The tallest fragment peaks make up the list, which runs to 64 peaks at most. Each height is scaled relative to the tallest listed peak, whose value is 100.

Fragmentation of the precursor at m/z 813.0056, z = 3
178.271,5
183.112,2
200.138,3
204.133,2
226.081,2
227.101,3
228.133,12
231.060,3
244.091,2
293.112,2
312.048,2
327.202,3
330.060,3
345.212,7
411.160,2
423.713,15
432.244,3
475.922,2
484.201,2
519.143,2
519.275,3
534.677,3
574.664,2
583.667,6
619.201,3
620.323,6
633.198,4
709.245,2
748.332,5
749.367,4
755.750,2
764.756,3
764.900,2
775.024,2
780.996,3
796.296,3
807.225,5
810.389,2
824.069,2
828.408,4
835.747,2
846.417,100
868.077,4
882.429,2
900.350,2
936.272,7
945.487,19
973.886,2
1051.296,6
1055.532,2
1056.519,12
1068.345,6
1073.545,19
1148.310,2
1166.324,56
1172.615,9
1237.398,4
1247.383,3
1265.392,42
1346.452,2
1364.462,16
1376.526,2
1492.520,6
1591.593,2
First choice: (+42.01)-SGSHS(+79.97)NDEDDVVQVPETSSPTK 0.90
Calculated mass: 2435.9966 Da; Order not shown by the fragments: S1-H4, S5-D7, P20-K22
Peak identities: internal VQ-28 200.138, internal PE 227.101, internal VQ 228.133, internal DD 231.060, y3-18 327.202, y3 345.212, b4 411.160, y8^2 423.713, y4 432.244, y5 519.275, b10-98^2 534.677, b10-18^2 574.664, b10^2 583.667, y6 620.323, b11^2 633.198, b7-98 709.245, y7 749.367, b14^2 796.296, b7 807.225, y8-18 828.408, y8 846.417, b8 936.272, y9 945.487, b9 1051.296, y10-18 1055.532, y10-17 1056.519, b10-98 1068.345, y10 1073.545, b10-18 1148.310, b10 1166.324, y11 1172.615, a11 1237.398, b11-18 1247.383, b11 1265.392, b12-18 1346.452, b12 1364.462, b13 1492.520, b14 1591.593

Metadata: Species in the dataset: Saccharomyces cerevisiae and Homo sapiens. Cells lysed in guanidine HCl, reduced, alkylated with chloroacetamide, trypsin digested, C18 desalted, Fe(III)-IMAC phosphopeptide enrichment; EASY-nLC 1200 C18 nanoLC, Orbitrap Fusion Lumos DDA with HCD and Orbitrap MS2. The sample: extract: phosphopeptides (Fe(III)-IMAC enrichment). The mass spectrometer used for acquisition was Orbitrap Fusion Lumos.